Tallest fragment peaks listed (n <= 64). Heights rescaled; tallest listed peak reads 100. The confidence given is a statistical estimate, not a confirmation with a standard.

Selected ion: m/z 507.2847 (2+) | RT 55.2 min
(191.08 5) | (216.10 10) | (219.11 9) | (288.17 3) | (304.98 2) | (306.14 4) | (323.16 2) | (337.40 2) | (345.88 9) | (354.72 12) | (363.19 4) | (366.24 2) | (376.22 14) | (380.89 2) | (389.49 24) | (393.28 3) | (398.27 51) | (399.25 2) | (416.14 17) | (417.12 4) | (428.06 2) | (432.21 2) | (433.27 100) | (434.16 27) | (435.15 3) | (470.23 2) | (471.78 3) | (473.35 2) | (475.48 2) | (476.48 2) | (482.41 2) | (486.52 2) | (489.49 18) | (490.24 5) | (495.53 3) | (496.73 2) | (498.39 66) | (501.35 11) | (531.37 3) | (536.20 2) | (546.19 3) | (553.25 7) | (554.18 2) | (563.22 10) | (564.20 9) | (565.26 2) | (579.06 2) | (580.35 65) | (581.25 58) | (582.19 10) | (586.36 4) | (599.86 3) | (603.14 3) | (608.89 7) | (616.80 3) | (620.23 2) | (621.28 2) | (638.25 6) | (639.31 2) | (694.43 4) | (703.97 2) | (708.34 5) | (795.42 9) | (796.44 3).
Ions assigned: y1 +K[TMT6plex] 376.22, y2 +G 433.27, y3 +F 580.35, y4 +Q 708.34, y4^2 354.72, y5 +S 795.42, y5^2 398.27, y6^2 +F 471.78, b2 +AF 219.11, b3 +S 306.14, b6 +QFG 638.25, b3-H2O 288.17, b4-H2O 416.14, b5-H2O 563.22, b6-H2O 620.23, b6-NH3 621.28, a2 191.08, a5 553.25, parent-H2O^2 498.39, b6 isotope 639.31, y5 isotope 796.44
Possible sequences:
* AFSQFGK[TMT6plex] 0.99
PTMs: a TMT 6/10/11-plex tag on K7
Theoretical neutral mass: 1012.5545 Da
Precursor mass error: +0.4 ppm
Intensity explained: 60%
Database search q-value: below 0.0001
Protein match: Heterogeneous nuclear ribonucleoprotein Q (SYNCRIP, O60506)
Location: 357-363
Taxon: Homo sapiens
Observed mass: 1012.555 Da

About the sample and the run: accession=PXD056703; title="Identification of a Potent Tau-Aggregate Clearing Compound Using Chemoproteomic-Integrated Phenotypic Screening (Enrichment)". Sample organism: Homo sapiens. Conditions of this sample: strain: SH-SY5Y; material: cell lysate; extract: streptavidin enrichment of probe-labelled proteins. The peptides come from proteins digested with trypsin. Spectra were acquired by CID fragmentation; the instrument was Orbitrap Fusion Lumos. Fragments were measured at unit resolution, so match them within 0.5 m/z.